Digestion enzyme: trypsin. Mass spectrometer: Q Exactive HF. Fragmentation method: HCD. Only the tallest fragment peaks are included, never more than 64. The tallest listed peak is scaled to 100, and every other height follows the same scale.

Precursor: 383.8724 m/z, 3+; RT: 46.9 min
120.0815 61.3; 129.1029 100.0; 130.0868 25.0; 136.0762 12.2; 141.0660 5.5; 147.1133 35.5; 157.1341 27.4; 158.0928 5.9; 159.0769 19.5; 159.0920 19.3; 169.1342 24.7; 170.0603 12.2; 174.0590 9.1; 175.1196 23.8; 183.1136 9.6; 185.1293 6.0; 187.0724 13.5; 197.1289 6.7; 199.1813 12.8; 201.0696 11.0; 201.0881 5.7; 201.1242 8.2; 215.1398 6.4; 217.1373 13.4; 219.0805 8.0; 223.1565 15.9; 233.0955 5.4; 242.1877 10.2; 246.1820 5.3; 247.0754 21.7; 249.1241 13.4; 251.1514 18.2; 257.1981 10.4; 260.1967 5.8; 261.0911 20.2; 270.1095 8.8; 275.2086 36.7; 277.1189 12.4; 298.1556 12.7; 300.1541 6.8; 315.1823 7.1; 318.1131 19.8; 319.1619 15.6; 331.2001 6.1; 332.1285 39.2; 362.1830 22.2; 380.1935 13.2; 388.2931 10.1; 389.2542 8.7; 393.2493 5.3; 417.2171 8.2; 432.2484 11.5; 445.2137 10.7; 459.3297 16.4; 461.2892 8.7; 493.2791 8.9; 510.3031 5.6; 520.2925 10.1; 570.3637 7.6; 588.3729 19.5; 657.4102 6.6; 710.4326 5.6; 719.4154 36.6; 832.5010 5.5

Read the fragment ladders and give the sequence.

Converting the precursor at m/z 383.8724 (3+) to neutral mass gives 1148.595 Da.

y series | from C-terminus | start H2O + H+ (19.018):
y1 147.1133: +128.0955 = K
y2 275.2086: +128.0953 = K
y3 388.2931: +113.0845 = L/I
y4 459.3297: +71.0366 = A
y5 588.3729: +129.0432 = E
y6 719.4154: +131.0425 = M
y7 832.5010: +113.0856 = L/I
Intact peptide (MH+) less the final y ion: 317.10 = possibly M + W (order not shown)

b-ion series, N-terminus onward, starting at 1.007 (a proton):
b2 247.0754: +246.0681 = possibly D + M (order not shown)
b3 318.1131: +71.0377 = A

These steps get as far as {246.0681}ALMEALKK, leaving the gaps open. Read L as L or I.

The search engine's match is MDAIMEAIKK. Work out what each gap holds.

MD accounts for the 246.0681 gap (calc. 246.067).
Its calculated mass is 1148.593 Da, and the precursor gives 1148.595.

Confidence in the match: secure, 99%
Explained peaks:
* 147.1133 = y1
* 275.2086 = y2
* 388.2931 = y3
* 459.3297 = y4
* 588.3729 = y5
* 719.4154 = y6
* 832.5010 = y7
* 247.0754 = b2
* 318.1131 = b3
* 129.1029 = y1-H2O
* 130.0868 = y1-NH3
* 257.1981 = y2-H2O
* 570.3637 = y5-H2O
* 219.0805 = a2
* 300.1541 = int(DAI)
* 332.1285 = int(MEA)
* 445.2137 = int(AIME)